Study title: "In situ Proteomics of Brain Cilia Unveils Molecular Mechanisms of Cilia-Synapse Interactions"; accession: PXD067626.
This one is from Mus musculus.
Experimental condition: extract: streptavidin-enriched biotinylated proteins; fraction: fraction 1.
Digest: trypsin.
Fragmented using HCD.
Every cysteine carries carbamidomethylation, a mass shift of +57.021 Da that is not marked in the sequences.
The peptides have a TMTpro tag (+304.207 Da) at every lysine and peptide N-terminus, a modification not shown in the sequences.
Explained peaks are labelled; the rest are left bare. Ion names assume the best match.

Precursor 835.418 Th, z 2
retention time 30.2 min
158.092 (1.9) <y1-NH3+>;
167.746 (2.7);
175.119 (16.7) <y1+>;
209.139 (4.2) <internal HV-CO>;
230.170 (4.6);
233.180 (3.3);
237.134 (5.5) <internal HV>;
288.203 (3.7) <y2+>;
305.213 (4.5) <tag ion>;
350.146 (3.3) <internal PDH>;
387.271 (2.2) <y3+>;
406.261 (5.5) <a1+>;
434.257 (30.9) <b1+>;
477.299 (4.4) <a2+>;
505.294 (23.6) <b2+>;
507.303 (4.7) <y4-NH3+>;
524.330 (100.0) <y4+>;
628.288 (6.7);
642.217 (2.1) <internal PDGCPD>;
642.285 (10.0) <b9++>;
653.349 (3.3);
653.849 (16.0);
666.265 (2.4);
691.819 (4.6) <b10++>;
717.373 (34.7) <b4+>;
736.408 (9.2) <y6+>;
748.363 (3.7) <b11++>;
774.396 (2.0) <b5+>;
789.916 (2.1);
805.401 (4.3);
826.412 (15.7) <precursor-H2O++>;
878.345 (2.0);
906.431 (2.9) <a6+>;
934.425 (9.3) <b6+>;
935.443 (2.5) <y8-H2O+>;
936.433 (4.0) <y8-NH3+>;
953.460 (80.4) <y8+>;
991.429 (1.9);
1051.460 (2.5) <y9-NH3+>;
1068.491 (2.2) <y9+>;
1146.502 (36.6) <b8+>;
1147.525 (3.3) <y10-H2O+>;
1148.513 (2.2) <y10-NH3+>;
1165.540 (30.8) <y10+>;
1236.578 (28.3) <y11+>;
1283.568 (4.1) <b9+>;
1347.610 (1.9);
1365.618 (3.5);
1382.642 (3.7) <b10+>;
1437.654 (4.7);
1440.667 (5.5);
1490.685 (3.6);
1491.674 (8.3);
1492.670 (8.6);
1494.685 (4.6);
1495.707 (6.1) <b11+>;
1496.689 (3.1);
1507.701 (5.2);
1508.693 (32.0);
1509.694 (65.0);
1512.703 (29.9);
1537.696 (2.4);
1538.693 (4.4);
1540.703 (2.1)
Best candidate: EAPDGCPDHVLR
Est. probability: 0.99
From protein: Neurochondrin (Ncdn, Q9Z0E0) | Species: Mus musculus | Measured neutral mass: 1668.821 Da